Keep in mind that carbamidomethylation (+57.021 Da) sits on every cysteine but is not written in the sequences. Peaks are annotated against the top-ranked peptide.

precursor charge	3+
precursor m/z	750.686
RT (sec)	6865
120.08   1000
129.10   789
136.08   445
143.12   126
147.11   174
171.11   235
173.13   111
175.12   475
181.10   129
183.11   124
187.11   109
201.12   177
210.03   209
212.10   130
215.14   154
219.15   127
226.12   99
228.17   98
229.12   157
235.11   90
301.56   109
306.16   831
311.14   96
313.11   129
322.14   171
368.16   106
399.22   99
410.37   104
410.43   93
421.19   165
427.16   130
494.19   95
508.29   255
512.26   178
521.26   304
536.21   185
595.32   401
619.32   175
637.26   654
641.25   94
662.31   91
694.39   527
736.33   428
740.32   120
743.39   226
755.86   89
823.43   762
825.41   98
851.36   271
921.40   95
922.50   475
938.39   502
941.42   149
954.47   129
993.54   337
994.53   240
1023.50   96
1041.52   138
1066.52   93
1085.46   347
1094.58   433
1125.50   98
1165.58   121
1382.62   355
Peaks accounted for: 120.08 = imm(F) | 306.16 = y2 | 637.26 = y5 | 938.39 = y8 | 175.12 = y1 | 136.08 = imm(Y) | 736.33 = y6 | 1382.62 = y12 | 1085.46 = y9 | 851.36 = y7 | 536.21 = y4 | 201.12 = TV internal | 322.14 = TGY internal | 421.19 = y3 | 313.11 = b4-H2O | 183.11 = TV-H2O internal | 1165.58 = b11 | 740.32 = b7 | 173.13 = TV-CO internal | 368.16 = GYF internal | 228.17 = VK internal | 311.14 = YF internal | 494.19 = b5 | 641.25 = b6 | 1066.52 = b10 | 235.11 = FS internal | 755.86 = y13²⁺
Suggested sequence: GDTGYFVKPTVFSDVTDDMR 99%
Calculated monoisotopic mass: 2249.0310 Da
Explained intensity: 47%
Bonds covered: 14 of 19
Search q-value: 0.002
From protein: Omega-crystallin (DPMN_137936, A0A9D4G6D6)
Observed mass: 2249.036 Da
Residues whose order the peaks leave open: G1-Y5, P9-T10

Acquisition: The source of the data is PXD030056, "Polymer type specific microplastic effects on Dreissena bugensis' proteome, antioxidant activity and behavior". Sampled organism(s): Dreissena rostriformis bugensis. Digestive gland lysed in urea/thiourea/CHAPS buffer, sonicated, reduced, alkylated and trypsin-digested in solution; nano-LC on PepMap C18 (50 cm) with 170 min gradient; Q Exactive HF-X data-dependent acquisition, top 15. The sample: material: digestive gland. The proteins underwent trypsin digestion. Instrument for these spectra: Q Exactive HF-X.